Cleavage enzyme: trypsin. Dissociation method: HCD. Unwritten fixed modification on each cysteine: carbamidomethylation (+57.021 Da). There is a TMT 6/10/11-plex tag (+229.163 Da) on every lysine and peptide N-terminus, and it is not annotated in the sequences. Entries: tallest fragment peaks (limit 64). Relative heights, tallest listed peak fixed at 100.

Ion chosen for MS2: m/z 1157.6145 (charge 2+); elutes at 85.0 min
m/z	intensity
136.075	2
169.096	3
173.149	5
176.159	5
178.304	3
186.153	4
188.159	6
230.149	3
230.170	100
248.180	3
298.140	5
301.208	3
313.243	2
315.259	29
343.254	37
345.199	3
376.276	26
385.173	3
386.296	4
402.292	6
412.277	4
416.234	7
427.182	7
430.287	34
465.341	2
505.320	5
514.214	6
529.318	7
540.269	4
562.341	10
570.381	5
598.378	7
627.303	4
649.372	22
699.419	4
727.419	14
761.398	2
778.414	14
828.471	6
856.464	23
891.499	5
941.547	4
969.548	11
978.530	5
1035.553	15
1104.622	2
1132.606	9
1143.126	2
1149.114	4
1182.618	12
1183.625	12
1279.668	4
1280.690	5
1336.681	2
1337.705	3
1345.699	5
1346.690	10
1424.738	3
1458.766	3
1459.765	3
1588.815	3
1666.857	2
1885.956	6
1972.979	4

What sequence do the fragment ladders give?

For the precursor at m/z 1157.6145 in charge state 2+, the neutral mass is 2313.214 Da.

For the y series, read from the C-terminus and start from water plus a proton (19.018):
y1 376.276: +357.258 = K(+229.16)
y2 505.320: +129.044 = E
y3 562.341: +57.021 = G
y4 649.372: +87.031 = S
y5 778.414: +129.042 = E
y6 891.499: +113.085 = L/I
y7 978.530: +87.031 = S
y8 1035.553: +57.023 = G
y9 1182.618: +147.065 = F
y11 1458.766: +276.148 = a mass that would fit L/I + Y
Intact peptide (MH+) less the final y ion: 855.46 = an open gap

b ions: N-terminus first, starting mass one proton (1.007):
b1 343.254: +342.247 = L/I with the terminal +229.16
b2 430.287: +87.033 = S
b4 598.378: +168.091 = a mass that would fit A + P
b5 727.419: +129.041 = E
b6 856.464: +129.045 = E
b7 969.548: +113.084 = L/I
b8 1132.606: +163.058 = Y
b9 1279.668: +147.062 = F

Result: LS{168.091}EELYFGSLESGEK, incomplete where a mass is shown. Mass does not tell L from I, so L stands for either.

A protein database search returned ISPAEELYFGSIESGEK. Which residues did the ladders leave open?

The gap of 168.091 is PA, calculated 168.090.
Whole peptide: calculated 2313.215 Da, measured 2313.214.

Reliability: 0.99
Ion assignments: y1 = 376.276; y2 = 505.320; y3 = 562.341; y4 = 649.372; y5 = 778.414; y6 = 891.499; y7 = 978.530; y8 = 1035.553; y9 = 1182.618; y11 = 1458.766; b1 = 343.254; b2 = 430.287; b4 = 598.378; b5 = 727.419; b6 = 856.464; b7 = 969.548; b8 = 1132.606; b9 = 1279.668; b2-H2O = 412.277; a1 = 315.259; a2 = 402.292; a4 = 570.381; a6 = 828.471; a7 = 941.547; a8 = 1104.622; internal PA = 169.096; internal PAE = 298.140; internal SPAE = 385.173; internal PAEE = 427.182; internal PAEEL = 540.269; Imm-Y = 136.075; cleaved tag = 230.170; y9 iso1 = 1183.625; y11 iso1 = 1459.765